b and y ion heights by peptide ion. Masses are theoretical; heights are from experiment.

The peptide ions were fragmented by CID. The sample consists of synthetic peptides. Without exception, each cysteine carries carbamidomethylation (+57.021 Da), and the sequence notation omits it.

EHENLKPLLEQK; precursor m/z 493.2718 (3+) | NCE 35
147.113 1 y1+
202.611 1 y3++
255.601 1 b4++
259.153 2 y4++
267.109 5 b2+
275.171 30 y2+
312.143 1 b5++
364.221 100 y6++
376.190 3 b6++
396.151 2 b3+
404.214 2 y3+
424.717 1 b7++
428.269 16 y7++
481.259 28 b8++
484.811 7 y8++
510.194 2 b4+
517.298 11 y4+
541.832 17 y9++
602.322 25 b10++
606.353 72 y10++
623.278 16 b5+
630.382 5 y5+
666.351 10 b11++
674.883 3 y11++
727.435 84 y6+
751.373 4 b6+
848.426 1 b7+
855.530 1 y7+
961.510 1 b8+
968.614 1 y8+
1074.594 1 b9+

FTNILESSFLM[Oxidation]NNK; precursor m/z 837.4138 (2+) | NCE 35
249.123 1 b2+
261.156 3 y2+
363.166 14 b3+
375.199 17 y3+
435.213 1 y7++
476.250 27 b4+
522.234 41 y4+
543.250 2 y9++
589.334 25 b5+
635.318 39 y5+
656.334 2 y11++
718.377 32 b6+
763.880 3 y13++
782.387 43 y6+
805.409 37 b7+
869.419 46 y7+
892.441 13 b8+
956.451 95 y8+
1039.510 9 b9+
1085.493 100 y9+
1152.594 17 b10+
1198.577 89 y10+
1299.629 13 b11+
1311.661 7 y11+
1413.672 4 b12+
1425.704 4 y12+
1526.752 1 y13+
1527.715 4 b13+

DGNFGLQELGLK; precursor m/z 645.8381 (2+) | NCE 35
260.197 2 y2+
287.099 16 b3+
317.218 20 y3+
344.205 1 y6++
400.747 1 y7++
430.302 13 y4+
434.167 21 b4+
491.188 4 b5+
502.792 4 y9++
559.345 33 y5+
559.814 33 y10++
588.325 5 y11++
604.273 8 b6+
687.404 47 y6+
732.331 4 b7+
800.488 18 y7+
857.509 100 y8+
861.374 4 b8+
974.458 9 b9+
1004.578 29 y9+
1031.479 3 b10+
1118.620 1 y10+
1144.563 13 b11+